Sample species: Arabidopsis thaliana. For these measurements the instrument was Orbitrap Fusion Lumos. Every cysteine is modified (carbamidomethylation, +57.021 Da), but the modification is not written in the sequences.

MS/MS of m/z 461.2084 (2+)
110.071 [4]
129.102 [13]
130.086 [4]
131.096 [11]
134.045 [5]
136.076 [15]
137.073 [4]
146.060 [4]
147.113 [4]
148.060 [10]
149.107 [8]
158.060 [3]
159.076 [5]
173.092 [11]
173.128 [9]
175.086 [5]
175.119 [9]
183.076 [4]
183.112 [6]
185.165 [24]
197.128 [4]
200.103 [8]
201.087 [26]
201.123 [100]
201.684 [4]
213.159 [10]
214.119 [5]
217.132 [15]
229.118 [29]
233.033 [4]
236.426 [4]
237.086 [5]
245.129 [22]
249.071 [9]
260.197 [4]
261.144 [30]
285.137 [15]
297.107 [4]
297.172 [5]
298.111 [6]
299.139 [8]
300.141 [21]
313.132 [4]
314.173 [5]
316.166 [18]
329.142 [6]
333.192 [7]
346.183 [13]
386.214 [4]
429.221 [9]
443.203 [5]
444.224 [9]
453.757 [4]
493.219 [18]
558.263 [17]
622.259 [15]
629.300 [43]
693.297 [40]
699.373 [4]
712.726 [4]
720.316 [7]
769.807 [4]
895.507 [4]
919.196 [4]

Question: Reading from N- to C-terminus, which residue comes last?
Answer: Arginine [R].

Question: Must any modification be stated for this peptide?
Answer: Yes. Modification list: oxidation on M5.

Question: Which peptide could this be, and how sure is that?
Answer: DLAEM[+15.9949]GNR - almost certain, 99%

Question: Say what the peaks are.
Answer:
175.119  y1
346.183  y3
493.219  y4
622.259  y5
693.297  y6
229.118  b2
429.221  y4-CH4SO
558.263  y5-CH4SO
629.300  y6-CH4SO
201.123  a2
314.173  int LAE

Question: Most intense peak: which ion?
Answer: m/z 201.123 is identified as a2, representing the first 2 residues (DL), charge 1+, minus CO.